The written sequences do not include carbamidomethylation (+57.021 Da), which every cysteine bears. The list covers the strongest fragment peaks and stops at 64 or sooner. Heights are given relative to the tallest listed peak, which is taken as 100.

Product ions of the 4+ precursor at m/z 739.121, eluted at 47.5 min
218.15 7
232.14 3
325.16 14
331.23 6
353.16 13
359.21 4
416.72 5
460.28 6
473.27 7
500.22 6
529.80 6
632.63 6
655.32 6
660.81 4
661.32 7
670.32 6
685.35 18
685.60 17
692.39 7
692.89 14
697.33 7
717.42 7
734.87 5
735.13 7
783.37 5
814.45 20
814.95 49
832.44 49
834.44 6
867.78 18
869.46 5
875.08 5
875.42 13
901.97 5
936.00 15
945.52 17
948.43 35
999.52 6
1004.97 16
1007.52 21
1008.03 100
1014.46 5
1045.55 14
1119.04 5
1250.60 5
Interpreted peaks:
218.15	y2
331.23	y3
460.28	y4
717.42	y6
359.21	y6²⁺
832.44	y7
416.72	y7²⁺
945.52	y8
473.27	y8²⁺
529.80	y9²⁺
901.97	y15²⁺
867.78	y22³⁺
685.35	y23⁴⁺
353.16	b4
500.22	b5
1014.46	b10
697.33	b12²⁺
948.43	b17²⁺
632.63	b17³⁺
1004.97	b18²⁺
670.32	b18³⁺
1119.04	b20²⁺
875.08	b23³⁺
325.16	a4
734.87	p-NH3⁴⁺
685.60	y23⁴⁺ iso1
735.13	p-NH3⁴⁺ iso1
875.42	b23³⁺ iso1
Peptide: SGAHFDATNLHK[+114.0429]QTASDLLDEKEIAK [0.90]
Molecular formula: C126H201N37O45 | Theoretical neutral mass: 2952.4577 Da | Matched intensity: 52% | Bonds covered: 13 of 25 | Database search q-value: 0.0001 | Species: Mus musculus | Order taken from the database: S1-A3, D6-L10, Q13-D17, E21-K22, A25-K26

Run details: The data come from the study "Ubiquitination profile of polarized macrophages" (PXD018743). Species of origin: Mus musculus. Sample details: material: macrophages; treatment: lipopolysaccharide; extract: K-ε-GG ubiquitin remnant peptide enrichment. Digestion protease: trypsin. Spectra were acquired by HCD fragmentation; the instrument was Q Exactive.